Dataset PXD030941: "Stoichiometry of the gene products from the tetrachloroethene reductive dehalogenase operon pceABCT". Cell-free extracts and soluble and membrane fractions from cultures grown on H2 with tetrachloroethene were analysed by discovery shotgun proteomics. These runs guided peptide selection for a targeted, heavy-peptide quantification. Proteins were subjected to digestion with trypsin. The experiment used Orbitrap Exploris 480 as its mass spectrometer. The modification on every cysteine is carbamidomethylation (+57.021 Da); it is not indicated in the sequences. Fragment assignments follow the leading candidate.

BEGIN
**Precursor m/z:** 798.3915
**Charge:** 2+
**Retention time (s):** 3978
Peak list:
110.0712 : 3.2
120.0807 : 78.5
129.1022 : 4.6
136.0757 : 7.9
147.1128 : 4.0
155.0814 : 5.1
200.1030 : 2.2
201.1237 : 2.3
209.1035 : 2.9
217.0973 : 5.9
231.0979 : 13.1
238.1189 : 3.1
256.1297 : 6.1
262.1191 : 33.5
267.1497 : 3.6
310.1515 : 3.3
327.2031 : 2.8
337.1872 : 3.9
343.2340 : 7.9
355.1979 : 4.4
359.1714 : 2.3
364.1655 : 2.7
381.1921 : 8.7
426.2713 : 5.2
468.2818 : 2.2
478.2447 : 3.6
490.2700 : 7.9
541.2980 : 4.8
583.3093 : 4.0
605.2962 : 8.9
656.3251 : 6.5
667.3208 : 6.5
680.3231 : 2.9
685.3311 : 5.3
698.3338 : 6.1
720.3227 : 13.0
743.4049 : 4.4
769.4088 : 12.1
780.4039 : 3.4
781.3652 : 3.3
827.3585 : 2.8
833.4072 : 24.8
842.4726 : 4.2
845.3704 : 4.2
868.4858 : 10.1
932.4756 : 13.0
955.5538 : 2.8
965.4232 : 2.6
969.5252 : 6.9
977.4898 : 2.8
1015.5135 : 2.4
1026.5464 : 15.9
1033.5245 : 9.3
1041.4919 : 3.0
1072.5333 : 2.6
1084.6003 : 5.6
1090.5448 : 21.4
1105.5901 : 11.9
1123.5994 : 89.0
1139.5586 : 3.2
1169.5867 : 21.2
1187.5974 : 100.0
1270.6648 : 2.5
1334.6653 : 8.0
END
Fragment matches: Imm-F 120.0807; y1-H2O 129.1022; y1 147.1128; int(PG) 155.0814; int(TV) 201.1237; int(PGT-H2O) 238.1189; int(PGT) 256.1297; b3 262.1191; y3 343.2340; int(PGTV) 355.1979; y4-CH4SO 426.2713; int(PGTVL) 468.2818; y4 490.2700; y5-CH4SO 541.2980; int(PGTVLD) 583.3093; y5 605.2962; y6-CH4SO 656.3251; y6 720.3227; y7-CH4SO 769.4088; y7 833.4072; y8 932.4756; y9-CH4SO 969.5252; y9-H2O 1015.5135; y10-CH4SO 1026.5464; y9 1033.5245; y10-H2O 1072.5333; y10 1090.5448; y11-CH4SO 1123.5994; y11-H2O 1169.5867; y11 1187.5974; y12-CH4SO 1270.6648; y12 1334.6653
Best match: GGFFPGTVLDDM(ox)PVK (99%)
Mods: oxidation on M12; Molecular formula: C73H110N16O22S; Error: -1.1 ppm; Matched intensity: 78%; Residues the ladder does not order: G1-F3, P13-V14